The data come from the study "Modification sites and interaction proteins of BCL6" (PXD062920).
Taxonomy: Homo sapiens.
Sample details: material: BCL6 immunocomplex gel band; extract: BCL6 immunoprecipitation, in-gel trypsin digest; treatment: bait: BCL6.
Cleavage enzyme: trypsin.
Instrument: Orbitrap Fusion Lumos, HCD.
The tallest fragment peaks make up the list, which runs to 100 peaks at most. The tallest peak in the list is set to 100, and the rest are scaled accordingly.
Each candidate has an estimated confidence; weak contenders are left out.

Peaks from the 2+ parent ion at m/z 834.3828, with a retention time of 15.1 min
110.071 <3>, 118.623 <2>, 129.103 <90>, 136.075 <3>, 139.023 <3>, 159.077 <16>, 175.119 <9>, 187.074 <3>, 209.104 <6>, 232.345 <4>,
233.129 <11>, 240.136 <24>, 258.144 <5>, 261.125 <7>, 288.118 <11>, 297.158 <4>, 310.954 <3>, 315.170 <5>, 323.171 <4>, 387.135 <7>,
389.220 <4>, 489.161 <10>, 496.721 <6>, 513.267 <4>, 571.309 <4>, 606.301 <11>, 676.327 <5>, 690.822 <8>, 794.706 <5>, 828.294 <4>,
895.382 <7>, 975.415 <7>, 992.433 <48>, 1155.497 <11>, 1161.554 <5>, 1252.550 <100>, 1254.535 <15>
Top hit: TGEKPYPC[+57.0215]EIC[+57.0215]GTR (very high)
Elemental formula: C69H110N20O24S2
Precursor mass error: +4.0 ppm
Cleavages seen: 8 of 13
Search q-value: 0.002
Termini: one end was not made by the enzyme
Residues whose order the peaks leave open: T1-G2, C8-E9, I10-T13
Fragment assignments: 136.08 [Imm-Y], 159.08 [b2], 175.12 [y1], 233.13 [PY-CO internal], 240.14 [EK-H2O internal], 258.14 [EK internal], 261.13 [PY internal], 288.12 [b3], 297.16 [GEK-H2O internal], 315.17 [GEK internal], 387.14 [PC[+57.0215]E internal], 389.22 [KPY internal], 496.72 [y8²⁺], 513.27 [b5], 606.30 [y5], 676.33 [b6], 690.82 [y11²⁺], 895.38 [y7], 975.42 [y8-NH3], 992.43 [y8], 1155.50 [y9], 1252.55 [y10]